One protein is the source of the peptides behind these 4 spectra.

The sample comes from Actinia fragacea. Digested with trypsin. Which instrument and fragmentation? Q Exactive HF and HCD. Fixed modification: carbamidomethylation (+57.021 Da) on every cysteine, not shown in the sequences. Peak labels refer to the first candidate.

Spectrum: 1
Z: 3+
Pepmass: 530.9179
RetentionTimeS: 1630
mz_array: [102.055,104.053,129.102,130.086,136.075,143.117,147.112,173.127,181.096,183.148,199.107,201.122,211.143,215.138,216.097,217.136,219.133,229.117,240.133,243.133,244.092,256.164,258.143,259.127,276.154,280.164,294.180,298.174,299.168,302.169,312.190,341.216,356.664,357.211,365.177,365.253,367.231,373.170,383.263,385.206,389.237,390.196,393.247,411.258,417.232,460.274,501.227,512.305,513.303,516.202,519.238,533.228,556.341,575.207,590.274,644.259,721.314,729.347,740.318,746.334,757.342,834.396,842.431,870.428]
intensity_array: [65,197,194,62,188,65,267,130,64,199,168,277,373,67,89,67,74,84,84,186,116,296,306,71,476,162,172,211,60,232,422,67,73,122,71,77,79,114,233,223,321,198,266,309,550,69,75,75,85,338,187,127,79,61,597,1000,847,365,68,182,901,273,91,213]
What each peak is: 102.055 a1, 104.053 M immonium, 129.102 y1-H2O, 130.086 y1-NH3, 147.112 y1, 216.097 int DQ-CO, 244.092 int DQ, 258.143 y2-H2O, 259.127 y2-NH3, 276.154 y2, 373.170 y3-NH3, 390.196 y3, 501.227 y4-H2O, 516.202 b4, 519.238 y4, 590.274 y5, 644.259 b5, 721.314 y6, 729.347 a6, 740.318 b6-NH3, 757.342 b6, 834.396 y7, 842.431 a7, 870.428 b7
Best candidate: ERDDQLLMAENEK
Est. probability: 0.99

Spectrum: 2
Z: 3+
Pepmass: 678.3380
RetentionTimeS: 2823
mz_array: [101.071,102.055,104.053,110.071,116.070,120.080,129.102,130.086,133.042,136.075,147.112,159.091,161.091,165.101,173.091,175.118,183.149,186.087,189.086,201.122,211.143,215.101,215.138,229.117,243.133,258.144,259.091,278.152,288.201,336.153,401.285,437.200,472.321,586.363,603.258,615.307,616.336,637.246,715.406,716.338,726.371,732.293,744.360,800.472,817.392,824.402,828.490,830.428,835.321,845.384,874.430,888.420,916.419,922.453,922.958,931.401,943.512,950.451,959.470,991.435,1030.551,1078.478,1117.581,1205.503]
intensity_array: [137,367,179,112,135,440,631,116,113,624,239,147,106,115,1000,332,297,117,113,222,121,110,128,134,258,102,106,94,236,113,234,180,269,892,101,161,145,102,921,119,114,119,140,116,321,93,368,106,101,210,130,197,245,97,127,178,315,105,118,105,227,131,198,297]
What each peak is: 102.055 E immonium, 175.118 y1, 288.201 y2, 401.285 y3, 472.321 y4, 586.363 y5, 603.258 b11^2+, 715.406 y6, 716.338 b6, 817.392 a7, 828.490 y7, 845.384 b7, 888.420 a8, 916.419 b8, 943.512 y8, 1030.551 y9, 1117.581 y10, 1205.503 b11
Best candidate: LKESEEEASSDLENALIR
Est. probability: 0.98

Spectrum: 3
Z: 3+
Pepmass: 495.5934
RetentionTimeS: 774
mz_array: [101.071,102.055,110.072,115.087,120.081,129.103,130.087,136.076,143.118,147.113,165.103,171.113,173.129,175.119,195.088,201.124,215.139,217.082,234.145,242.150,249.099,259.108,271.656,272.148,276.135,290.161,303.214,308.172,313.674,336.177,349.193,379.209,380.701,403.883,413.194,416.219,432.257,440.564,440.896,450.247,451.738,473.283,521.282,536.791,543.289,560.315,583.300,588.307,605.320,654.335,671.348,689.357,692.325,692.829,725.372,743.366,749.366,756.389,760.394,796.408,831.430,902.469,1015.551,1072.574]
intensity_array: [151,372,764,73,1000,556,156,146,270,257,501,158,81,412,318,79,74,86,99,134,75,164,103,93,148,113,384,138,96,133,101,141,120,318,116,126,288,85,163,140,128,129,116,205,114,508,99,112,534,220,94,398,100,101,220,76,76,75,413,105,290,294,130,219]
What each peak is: 101.071 Q immonium, 102.055 E immonium, 110.072 H immonium, 120.081 F immonium, 143.118 int GL-CO, 171.113 int GL, 175.119 y1, 195.088 int HG, 242.150 int GLA, 259.108 b2-NH3, 271.656 y4-H2O^2+, 272.148 y4-NH3^2+, 276.135 b2, 303.214 y2, 308.172 int HGL, 336.177 y5-H2O^2+, 379.209 int HGLA, 380.701 y6^2+, 403.883 y11^3+, 413.194 b3, 416.219 y7^2+, 432.257 y3, 451.738 y8^2+, 536.791 y10^2+, 543.289 y4-NH3, 560.315 y4, 583.300 b5, 605.320 y11^2+, 654.335 b6, 671.348 y5-H2O, 689.357 y5, 725.372 b7, 743.366 y6-NH3, 760.394 y6, 796.408 b8, 831.430 y7, 902.469 y8, 1015.551 y9, 1072.574 y10
Best candidate: FQHGLAAAEQEKR
Est. probability: 0.99

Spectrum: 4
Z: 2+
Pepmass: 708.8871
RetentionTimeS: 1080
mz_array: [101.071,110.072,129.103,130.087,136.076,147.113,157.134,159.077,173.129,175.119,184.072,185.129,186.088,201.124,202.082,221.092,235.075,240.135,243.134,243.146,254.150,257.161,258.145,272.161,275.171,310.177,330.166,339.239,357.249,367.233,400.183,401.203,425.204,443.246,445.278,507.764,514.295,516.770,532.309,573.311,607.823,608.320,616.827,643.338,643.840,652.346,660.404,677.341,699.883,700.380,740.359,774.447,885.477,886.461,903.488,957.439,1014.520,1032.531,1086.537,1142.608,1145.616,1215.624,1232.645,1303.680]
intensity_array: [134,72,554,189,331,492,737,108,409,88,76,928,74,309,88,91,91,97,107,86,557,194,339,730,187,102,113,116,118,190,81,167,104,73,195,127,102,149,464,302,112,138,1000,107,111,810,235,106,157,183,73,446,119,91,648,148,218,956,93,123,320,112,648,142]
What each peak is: 101.071 Q immonium, 129.103 y1-H2O, 130.087 y1-NH3, 147.113 y1, 157.134 a2, 159.077 int AS, 173.129 int SL-CO, 185.129 b2, 201.124 int SL, 243.134 int LE, 243.146 int NK, 254.150 b3-H2O, 257.161 y2-H2O, 258.145 y2-NH3, 272.161 b3, 275.171 y2, 330.166 int SLE, 367.233 b4-H2O, 401.203 int ASLE, 445.278 y4, 507.764 y9-H2O^2+, 516.770 y9^2+, 532.309 y5, 573.311 y10^2+, 607.823 y11-H2O^2+, 608.320 y11-NH3^2+, 616.827 y11^2+, 643.840 y12-NH3^2+, 652.346 y12^2+, 660.404 y6, 699.883 prec-H2O^2+, 700.380 prec-NH3^2+, 774.447 y7, 885.477 b8, 886.461 y8-NH3, 903.488 y8, 1014.520 y9-H2O, 1032.531 y9, 1142.608 b11, 1145.616 y10, 1215.624 y11-NH3, 1232.645 y11, 1303.680 y12
Best candidate: IASLEENKSGLQK
Est. probability: 0.99

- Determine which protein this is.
  Rootletin-like isoform X1 (LOC116290534, A0A6P8HCS5, Actinia tenebrosa).